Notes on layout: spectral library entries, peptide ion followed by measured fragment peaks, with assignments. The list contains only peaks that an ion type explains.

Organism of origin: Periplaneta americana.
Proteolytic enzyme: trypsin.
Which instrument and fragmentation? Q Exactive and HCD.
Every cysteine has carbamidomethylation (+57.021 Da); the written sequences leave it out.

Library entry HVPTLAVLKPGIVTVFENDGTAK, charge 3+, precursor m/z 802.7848
110.071=197 <immonium H>
120.081=66 <immonium F>
129.103=192 <y1-H2O>
209.140=1000 <a2>
237.135=862 <b2>
242.186=39 <int LK>
268.165=55 <int PGI>
284.197=50 <int LAV>
294.182=48 <int PTL-H2O>
312.193=53 <int PTL>
367.235=20 <int PGIV>
376.219=57 <y4>
383.230=236 <int PTLA>
482.299=246 <int PTLAV>
605.287=52 <y6>
619.354=44 <b6>
718.416=61 <b7>
788.411=47 <y15++>
881.402=107 <y8>
980.460=38 <y9>
1081.521=90 <y10>
1085.615=398 <y21++>
1180.567=60 <y11>
1350.665=22 <y13>
1429.709=23 <y14-H2O>
1430.707=24 <y14-NH3>
1447.746=516 <y14>
Reliability: 99%

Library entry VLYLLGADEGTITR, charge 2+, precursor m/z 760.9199
136.076=261 <immonium Y>
175.119=54 <y1>
185.165=179 <a2>
213.160=311 <b2>
227.177=23 <int LL>
249.160=137 <int LY-CO>
276.165=16 <y2>
277.155=161 <int LY>
376.223=372 <b3>
390.238=171 <int LYL>
461.312=74 <a4>
489.308=130 <b4>
490.303=44 <y4>
503.323=19 <int LYLL>
516.768=25 <y10++>
547.319=113 <y5>
676.364=214 <y6>
791.386=134 <y7>
862.425=131 <y8>
919.448=1000 <y9>
1032.532=531 <y10>
1145.616=216 <y11>
1308.682=157 <y12>
Reliability: 99%

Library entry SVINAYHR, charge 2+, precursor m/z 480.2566
159.113=1000 <a2>
175.118=179 <y1>
187.108=403 <b2>
228.133=73 <int IN>
312.178=72 <y2>
330.663=79 <y5++>
378.690=48 <y6-NH3++>
387.205=178 <y6++>
475.238=199 <y3>
546.277=292 <y4>
643.292=56 <y5-NH3>
660.322=986 <y5>
773.404=784 <y6>
Reliability: 99%